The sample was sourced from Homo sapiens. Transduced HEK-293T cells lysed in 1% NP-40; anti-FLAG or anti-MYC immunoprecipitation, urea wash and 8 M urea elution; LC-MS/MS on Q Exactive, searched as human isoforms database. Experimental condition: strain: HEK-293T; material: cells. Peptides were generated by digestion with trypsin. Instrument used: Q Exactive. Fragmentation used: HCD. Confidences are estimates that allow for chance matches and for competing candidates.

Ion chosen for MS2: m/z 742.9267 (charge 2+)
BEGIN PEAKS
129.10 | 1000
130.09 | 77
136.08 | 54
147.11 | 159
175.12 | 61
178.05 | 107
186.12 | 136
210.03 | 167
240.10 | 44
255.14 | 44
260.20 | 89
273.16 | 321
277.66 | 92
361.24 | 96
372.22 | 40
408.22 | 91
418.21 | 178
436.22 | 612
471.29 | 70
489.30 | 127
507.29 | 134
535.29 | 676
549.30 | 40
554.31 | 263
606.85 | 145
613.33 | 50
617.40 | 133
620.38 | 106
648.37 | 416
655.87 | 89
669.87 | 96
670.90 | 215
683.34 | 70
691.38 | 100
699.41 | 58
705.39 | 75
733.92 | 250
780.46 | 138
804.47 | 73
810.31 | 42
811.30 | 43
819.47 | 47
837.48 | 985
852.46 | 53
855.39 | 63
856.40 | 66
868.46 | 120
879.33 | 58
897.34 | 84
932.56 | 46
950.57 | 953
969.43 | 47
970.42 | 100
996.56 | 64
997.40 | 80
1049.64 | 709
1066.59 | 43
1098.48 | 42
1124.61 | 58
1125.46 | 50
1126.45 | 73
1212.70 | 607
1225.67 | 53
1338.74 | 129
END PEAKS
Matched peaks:
129.10	y1-H2O
837.48	y7
950.57	y8
1049.64	y9
535.29	b5
436.22	b4
1212.70	y10
648.37	b6
273.16	b3
733.92	parent-H2O^2+
670.90	y11^2+
418.21	b4-H2O
147.11	y1
606.85	y10^2+
780.46	y6
186.12	internal GK
507.29	a5
617.40	y5
1338.74	b12
489.30	y4
868.46	b8
620.38	a6
669.87	b12^2+
361.24	y3
408.22	a4
260.20	y2
130.09	y1-NH3
705.39	b7
471.29	y4-H2O
996.56	b9
1124.61	b10
699.41	y12^2+
136.08	imm. Y
1225.67	b11
613.33	b11^2+
819.47	y7-H2O
932.56	y8-H2O
255.14	b3-H2O
Match: SGKYVLGYKQTLK - almost certain
Modified residues: none
Formula: C69H113N17O19
Calculated monoisotopic mass: 1483.8399 Da
Precursor mass error: -0.7 ppm
Share of listed intensity explained: 82%
From protein: Large ribosomal subunit protein eL30 (RPL30, P62888)
Position in protein: 24-36
Organism: Homo sapiens
Precursor neutral mass: 1483.839 Da
Stretches of unproven order: none
Further peaks fit a co-eluting peptide: MREDYDSVEQDGDEPGPQR (3+, m/z 741.65): y1 175.12, y5 554.31, y6 683.34, b6 810.31, y8 855.39, b7 897.34, y9 970.42, y10 1098.48, b9 1125.46